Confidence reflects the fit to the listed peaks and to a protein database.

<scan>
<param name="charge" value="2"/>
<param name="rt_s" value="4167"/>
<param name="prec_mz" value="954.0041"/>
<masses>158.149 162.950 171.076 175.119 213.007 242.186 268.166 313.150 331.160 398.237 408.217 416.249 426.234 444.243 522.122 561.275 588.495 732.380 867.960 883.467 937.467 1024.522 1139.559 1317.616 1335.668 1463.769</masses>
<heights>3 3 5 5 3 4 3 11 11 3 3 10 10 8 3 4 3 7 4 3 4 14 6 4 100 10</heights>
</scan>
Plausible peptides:
#1 ATTGLKPVDSGC(cam)VAYVLR (confidence 90%)
Modified residues: carbamidomethylation on C12 | Formula: C83H139N23O26S | Bond coverage: 7 of 17 | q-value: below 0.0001 | Protein's organism: Homo sapiens | Observed mass: 1905.994 Da | Order not fixed by the main ion series: A1-T2, T3-G4, P7-V8, S10-L17
Interpreted peaks: y1 at 175.119, y9 at 1024.522, y10 at 1139.559, y12 at 1335.668, y13 at 1463.769, y13²⁺ at 732.380, y16²⁺ at 867.960, b4 at 331.160, b5 at 444.243, y10-H2O²⁺ at 561.275, b4-H2O at 313.150, b5-H2O at 426.234, a5 at 416.249, int. LK at 242.186

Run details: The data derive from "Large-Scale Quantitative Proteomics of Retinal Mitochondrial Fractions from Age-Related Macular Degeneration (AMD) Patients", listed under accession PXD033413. The sample was obtained from Homo sapiens. Conditions of this sample: material: retinal pigment epithelium, organelle-enriched fraction; clinical group: no AMD (Minnesota Grading System stage 1). The digestion used trypsin. The mass spectrometer was Orbitrap Fusion Lumos.